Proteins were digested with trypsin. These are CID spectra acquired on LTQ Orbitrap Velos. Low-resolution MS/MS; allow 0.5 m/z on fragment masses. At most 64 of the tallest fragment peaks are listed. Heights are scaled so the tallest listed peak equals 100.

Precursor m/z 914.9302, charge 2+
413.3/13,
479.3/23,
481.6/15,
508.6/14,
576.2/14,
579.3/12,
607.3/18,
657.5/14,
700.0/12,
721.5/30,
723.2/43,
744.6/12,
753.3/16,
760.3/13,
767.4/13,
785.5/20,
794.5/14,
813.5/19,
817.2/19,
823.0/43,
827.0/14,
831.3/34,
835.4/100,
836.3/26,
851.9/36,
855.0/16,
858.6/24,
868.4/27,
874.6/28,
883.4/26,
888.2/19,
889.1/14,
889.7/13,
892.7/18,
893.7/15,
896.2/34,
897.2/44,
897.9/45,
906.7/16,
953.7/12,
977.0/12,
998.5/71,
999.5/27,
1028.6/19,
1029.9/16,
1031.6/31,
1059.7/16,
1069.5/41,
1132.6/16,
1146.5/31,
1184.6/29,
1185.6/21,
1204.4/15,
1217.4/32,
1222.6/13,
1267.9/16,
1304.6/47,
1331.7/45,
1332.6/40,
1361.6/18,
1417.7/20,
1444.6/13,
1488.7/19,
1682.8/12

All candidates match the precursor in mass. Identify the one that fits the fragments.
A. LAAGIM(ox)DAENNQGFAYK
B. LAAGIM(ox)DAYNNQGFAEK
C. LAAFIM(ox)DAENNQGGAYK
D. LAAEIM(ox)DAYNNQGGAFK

LAAEIM(ox)DAYNNQGGAFK, candidate D. Number of matched b and y ions: 5 for A, 3 for B, 4 for C and 16 for D.

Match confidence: confident
Peak annotations:
ion	m/z
y(5)	479.3
y(6)	607.3
y(12)-H2O^2	657.5
y(7)	721.5
y(13)^2	723.2
b(8)-H2O	813.5
y(15)^2	823.0
b(8)	831.3
y(8)	835.4
y(8) 13C	836.3
y(16)^2	858.6
y(9)	998.5
y(9) 13C	999.5
y(10)	1069.5
y(11)	1184.6
y(11) 13C	1185.6
b(11)	1222.6
y(12)	1331.7
y(12) 13C	1332.6
y(13)	1444.6
b(16)	1682.8